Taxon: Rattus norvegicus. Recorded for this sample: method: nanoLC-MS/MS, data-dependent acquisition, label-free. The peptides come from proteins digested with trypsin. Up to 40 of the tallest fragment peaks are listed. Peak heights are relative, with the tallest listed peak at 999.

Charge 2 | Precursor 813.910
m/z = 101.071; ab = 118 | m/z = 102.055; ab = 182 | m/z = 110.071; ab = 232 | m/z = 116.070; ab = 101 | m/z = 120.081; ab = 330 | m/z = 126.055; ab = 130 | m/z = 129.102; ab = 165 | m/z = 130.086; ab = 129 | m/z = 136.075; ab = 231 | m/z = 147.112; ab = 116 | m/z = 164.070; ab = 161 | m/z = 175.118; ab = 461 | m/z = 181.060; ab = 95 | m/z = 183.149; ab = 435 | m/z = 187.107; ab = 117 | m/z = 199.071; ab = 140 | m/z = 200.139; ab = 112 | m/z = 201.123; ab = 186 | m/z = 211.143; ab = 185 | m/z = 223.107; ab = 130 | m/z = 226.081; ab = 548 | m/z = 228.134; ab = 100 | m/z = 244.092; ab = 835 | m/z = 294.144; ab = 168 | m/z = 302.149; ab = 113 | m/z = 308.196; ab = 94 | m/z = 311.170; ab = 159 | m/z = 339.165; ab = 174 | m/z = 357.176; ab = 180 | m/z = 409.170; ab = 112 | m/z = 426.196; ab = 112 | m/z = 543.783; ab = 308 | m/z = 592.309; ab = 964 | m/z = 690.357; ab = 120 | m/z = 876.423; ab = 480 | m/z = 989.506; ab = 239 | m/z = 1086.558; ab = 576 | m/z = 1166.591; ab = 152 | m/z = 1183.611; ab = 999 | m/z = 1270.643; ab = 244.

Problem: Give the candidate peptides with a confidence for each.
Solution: ENLSPPLGEC[Carbamidomethyl]LLER - very high

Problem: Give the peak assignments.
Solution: a(1) 102.055; y(1) 175.118; internal PL-CO 183.149; internal NL-CO 200.139; internal LS 201.123; internal PL 211.143; b(2)-H2O 226.081; internal NL 228.134; b(2) 244.092; internal PPL 308.196; b(3)-H2O 339.165; b(3) 357.176; b(4)-H2O 426.196; y(9)++ 543.783; y(10)++ 592.309; y(5) 690.357; y(7) 876.423; y(8) 989.506; y(9) 1086.558; y(10)-NH3 1166.591; y(10) 1183.611; y(11) 1270.643

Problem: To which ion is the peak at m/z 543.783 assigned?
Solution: m/z 543.783 is y(9)++: the last 9 residues (PLGECLLER), charge 2+.